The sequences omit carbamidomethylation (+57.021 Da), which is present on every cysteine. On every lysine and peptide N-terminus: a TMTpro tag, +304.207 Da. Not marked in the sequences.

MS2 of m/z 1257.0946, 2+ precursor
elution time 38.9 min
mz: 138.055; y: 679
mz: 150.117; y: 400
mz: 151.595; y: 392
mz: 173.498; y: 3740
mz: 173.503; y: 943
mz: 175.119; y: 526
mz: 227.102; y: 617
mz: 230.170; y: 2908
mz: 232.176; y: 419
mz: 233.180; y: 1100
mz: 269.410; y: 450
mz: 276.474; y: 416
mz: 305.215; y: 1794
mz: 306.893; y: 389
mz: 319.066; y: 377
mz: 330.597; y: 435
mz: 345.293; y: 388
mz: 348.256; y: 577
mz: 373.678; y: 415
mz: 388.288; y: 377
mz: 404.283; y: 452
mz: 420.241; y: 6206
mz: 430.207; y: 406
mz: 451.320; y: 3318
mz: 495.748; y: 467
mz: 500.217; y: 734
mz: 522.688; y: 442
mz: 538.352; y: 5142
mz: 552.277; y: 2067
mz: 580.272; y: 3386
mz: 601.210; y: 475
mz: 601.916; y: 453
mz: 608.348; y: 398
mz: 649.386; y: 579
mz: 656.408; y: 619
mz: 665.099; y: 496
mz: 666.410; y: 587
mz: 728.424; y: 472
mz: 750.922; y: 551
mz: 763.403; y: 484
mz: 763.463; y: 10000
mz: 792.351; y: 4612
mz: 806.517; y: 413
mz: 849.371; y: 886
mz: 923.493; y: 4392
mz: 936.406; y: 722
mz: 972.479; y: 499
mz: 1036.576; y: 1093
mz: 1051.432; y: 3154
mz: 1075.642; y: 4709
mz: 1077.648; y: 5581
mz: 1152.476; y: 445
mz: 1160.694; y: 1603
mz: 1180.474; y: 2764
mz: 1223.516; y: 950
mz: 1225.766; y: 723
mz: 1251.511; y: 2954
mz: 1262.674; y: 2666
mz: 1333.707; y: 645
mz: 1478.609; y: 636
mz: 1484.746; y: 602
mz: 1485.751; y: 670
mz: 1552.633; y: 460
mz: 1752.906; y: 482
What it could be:
  DCPDGSDEAPEICPQSK - very strong
PTMs: only the fixed ones
Backbone bonds with an ion: 14 of 16
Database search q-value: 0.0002
Protein: Prolow-density lipoprotein receptor-related protein 1 (Lrp1, G3V928)
Protein's organism: Rattus norvegicus
Neutral mass: 2512.175 Da
Fragment annotation:
PE internal 227.10
cleaved tag 305.22
b1 420.24
y1 451.32
PEIC internal 500.22
y2 538.35
a2 552.28
b2 580.27
PDGSDE internal 601.21
y3-17 649.39
y3 666.41
y4 763.46
b4 792.35
b5 849.37
y5 923.49
b6 936.41
y6 1036.58
b7 1051.43
a8 1152.48
b8 1180.47
a9 1223.52
b9 1251.51
y8 1262.67
y9 1333.71

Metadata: The sample was prepared from Rattus norvegicus. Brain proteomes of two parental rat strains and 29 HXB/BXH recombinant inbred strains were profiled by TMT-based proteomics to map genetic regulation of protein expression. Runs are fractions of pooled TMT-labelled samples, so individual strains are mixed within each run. The sample: material: whole brain. Cleavage enzyme: trypsin. Spectra were recorded on Orbitrap Fusion using HCD fragmentation.